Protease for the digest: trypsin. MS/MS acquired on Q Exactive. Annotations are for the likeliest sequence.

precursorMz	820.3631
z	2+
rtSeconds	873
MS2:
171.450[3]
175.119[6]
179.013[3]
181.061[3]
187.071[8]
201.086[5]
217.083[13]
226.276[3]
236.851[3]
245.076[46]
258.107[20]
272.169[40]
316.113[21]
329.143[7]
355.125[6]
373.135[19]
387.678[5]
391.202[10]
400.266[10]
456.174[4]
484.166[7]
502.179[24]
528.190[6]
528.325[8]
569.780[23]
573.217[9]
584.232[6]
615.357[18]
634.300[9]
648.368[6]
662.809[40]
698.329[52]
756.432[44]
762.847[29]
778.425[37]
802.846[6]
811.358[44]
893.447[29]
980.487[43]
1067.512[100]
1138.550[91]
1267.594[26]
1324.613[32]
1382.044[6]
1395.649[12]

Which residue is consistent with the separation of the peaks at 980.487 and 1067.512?
A residue mass of 87.032, that of serine (S), matches the observed gap of 87.025.

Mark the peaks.
y1 (175.119), y2 (272.169), y3 (400.266), y5 (528.325), y6 (615.357), y7 (778.425), y8 (893.447), y9 (980.487), y10 (1067.512), y11 (1138.550), y11^2 (569.780), y12 (1267.594), y12^2 (634.300), y13 (1324.613), y13^2 (662.809), y14 (1395.649), y14^2 (698.329), y15^2 (762.847), b2 (245.076), b3 (316.113), b4 (373.135), b5 (502.179), b6 (573.217), b4-H2O (355.125), b5-H2O (484.166), a2 (217.083), parent-H2O^2 (811.358), int(GE) (187.071), int(EA) (201.086), int(EAG) (258.107), int(AGEA) (329.143)

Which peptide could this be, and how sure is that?
DEAGEASSDYSGAKPR
ID confidence: 99%